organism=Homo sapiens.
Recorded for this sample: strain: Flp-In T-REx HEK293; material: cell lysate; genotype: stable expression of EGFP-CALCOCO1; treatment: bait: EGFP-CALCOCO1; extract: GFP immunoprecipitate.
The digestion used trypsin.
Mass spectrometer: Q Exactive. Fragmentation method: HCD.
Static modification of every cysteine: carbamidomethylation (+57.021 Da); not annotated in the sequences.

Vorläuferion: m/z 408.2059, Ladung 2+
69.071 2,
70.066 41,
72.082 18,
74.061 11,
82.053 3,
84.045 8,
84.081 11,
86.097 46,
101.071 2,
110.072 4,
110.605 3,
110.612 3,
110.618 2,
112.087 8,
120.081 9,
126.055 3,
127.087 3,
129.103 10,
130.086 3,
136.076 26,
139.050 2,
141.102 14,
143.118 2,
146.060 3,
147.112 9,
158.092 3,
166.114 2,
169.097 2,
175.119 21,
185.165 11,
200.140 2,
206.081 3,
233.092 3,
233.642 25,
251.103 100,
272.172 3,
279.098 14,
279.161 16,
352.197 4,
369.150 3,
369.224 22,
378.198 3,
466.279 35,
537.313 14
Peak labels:
| m/z | ion |
|---|---|
| 70.066 | imm(P) |
| 112.087 | imm(R-NH3) |
| 136.076 | imm(Y) |
| 141.102 | AP-CO internal |
| 158.092 | y1-NH3 |
| 169.097 | AP internal |
| 175.119 | y1 |
| 233.642 | y4²⁺ |
| 251.103 | a2 |
| 272.172 | y2 |
| 279.098 | b2 |
| 352.197 | y3-NH3 |
| 369.224 | y3 |
| 466.279 | y4 |
| 537.313 | y5 |
Rank 1: DYAPPPR
How sure: 0.99
Calculated monoisotopic mass: 814.3974 Da
Intensity explained: 62%
Cleavages seen: 5 of 6
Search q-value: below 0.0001
Neutral mass: 814.397 Da